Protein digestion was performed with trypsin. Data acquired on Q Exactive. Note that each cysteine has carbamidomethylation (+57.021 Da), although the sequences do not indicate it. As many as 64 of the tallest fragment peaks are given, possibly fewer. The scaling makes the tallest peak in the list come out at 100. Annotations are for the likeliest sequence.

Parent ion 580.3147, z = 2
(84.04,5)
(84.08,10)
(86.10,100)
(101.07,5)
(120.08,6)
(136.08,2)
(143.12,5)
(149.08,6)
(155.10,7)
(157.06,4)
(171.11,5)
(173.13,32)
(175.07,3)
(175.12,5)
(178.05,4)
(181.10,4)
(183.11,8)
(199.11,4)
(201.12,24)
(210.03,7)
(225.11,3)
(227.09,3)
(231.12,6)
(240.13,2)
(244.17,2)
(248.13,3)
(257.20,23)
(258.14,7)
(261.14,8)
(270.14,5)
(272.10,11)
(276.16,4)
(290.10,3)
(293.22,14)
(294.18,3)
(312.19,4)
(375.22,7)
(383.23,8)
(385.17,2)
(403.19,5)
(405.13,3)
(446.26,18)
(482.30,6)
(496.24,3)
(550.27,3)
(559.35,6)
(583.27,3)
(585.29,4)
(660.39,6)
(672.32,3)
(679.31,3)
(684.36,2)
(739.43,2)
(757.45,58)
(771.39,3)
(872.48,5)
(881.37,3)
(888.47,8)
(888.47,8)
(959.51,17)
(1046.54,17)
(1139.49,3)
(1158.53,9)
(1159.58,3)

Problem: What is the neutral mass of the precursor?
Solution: Taking the proton mass 1.00728 off the m/z and then multiplying by 2 gives 1158.615 Da.

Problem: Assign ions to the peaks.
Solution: 86.10: Imm-L/I, 757.45: y7+, 173.13: a2+, 201.12: b2+, 446.26: y4+, 1046.54: y10+, 959.51: y9+, 84.08: Imm-K-NH3, 383.23: internal-PTIA, 183.11: b2-H2O+, 375.22: y3+, 482.30: internal-PTIAV, 660.39: y6+, 559.35: y5+, 872.48: y8+, 270.14: b3-H2O+, 403.19: b4+, 84.04: Imm-E-H2O, 143.12: internal-AV-CO, 171.11: internal-AV, 157.06: internal-SS-H2O, 199.11: internal-PT, 276.16: y2+, 181.10: internal-PT-H2O, 312.19: internal-PTI, 583.27: b6-H2O+, 175.07: internal-SS, 290.10: internal-SSD, 294.18: internal-PTI-H2O, 739.43: y7-H2O+, 385.17: b4-H2O+

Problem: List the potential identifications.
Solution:
1. ISSDPTIAVEK, probability 99%

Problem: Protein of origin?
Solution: Uncharacterized protein (LOC112290493, A9TG04, Physcomitrium patens), residues 480 to 490.

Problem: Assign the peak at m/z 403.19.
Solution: m/z 403.19 = b4+; the first 4 residues (ISSD), charge 1+.

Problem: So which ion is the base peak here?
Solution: m/z 86.10 is assigned as Imm-L/I, that is, the immonium ion of leucine or isoleucine.

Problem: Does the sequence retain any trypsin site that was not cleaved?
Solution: Zero missed sites.